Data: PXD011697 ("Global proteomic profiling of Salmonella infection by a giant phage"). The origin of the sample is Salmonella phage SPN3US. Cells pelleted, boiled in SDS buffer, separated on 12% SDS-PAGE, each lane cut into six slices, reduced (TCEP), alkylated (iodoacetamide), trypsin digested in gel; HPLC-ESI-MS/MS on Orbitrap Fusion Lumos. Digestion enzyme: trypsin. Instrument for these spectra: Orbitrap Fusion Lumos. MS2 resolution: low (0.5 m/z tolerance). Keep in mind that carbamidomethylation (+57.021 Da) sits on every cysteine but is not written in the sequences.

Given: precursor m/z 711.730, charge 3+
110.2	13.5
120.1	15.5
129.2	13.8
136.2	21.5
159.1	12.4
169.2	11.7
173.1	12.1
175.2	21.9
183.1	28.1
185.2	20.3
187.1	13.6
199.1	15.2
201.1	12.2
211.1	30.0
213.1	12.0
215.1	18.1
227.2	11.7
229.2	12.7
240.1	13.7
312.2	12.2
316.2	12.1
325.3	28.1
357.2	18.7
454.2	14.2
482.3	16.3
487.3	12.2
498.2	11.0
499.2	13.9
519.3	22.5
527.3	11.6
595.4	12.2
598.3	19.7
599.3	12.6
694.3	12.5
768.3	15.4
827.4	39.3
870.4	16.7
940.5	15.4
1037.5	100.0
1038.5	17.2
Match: MTTPAPLTGLLPLNPEQLAR
Estimated probability: 90%
Mods: none
Chemical formula: C95H161N25O28S
Monoisotopic mass: 2132.1664 Da
Matched intensity: 43%
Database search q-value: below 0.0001
Precursor neutral mass: 2132.168 Da
Order not shown by the fragments: M1-P6, L7-G9, N14-E16, Q17-A19
Peak identities:
110.2	13.5 <unknown>
120.1	15.5 <unknown>
129.2	13.8 <unknown>
136.2	21.5 <unknown>
159.1	12.4 <unknown>
169.2	11.7 <unknown>
173.1	12.1 <unknown>
175.2	21.9 <y1>
183.1	28.1 <unknown>
185.2	20.3 <unknown>
187.1	13.6 <unknown>
199.1	15.2 <unknown>
201.1	12.2 <unknown>
211.1	30.0 <unknown>
213.1	12.0 <unknown>
215.1	18.1 <b2-H2O>
227.2	11.7 <unknown>
229.2	12.7 <unknown>
240.1	13.7 <unknown>
312.2	12.2 <unknown>
316.2	12.1 <b3-H2O>
325.3	28.1 <unknown>
357.2	18.7 <unknown>
454.2	14.2 <unknown>
482.3	16.3 <unknown>
487.3	12.2 <y4>
498.2	11.0 <unknown>
499.2	13.9 <unknown>
519.3	22.5 <y9(2+)>
527.3	11.6 <unknown>
595.4	12.2 <unknown>
598.3	19.7 <y5-H2O>
599.3	12.6 <unknown>
694.3	12.5 <b7-H2O>
768.3	15.4 <y14(2+)>
827.4	39.3 <y7>
870.4	16.7 <b9>
940.5	15.4 <y8>
1037.5	100.0 <y9>
1038.5	17.2 <y9+i>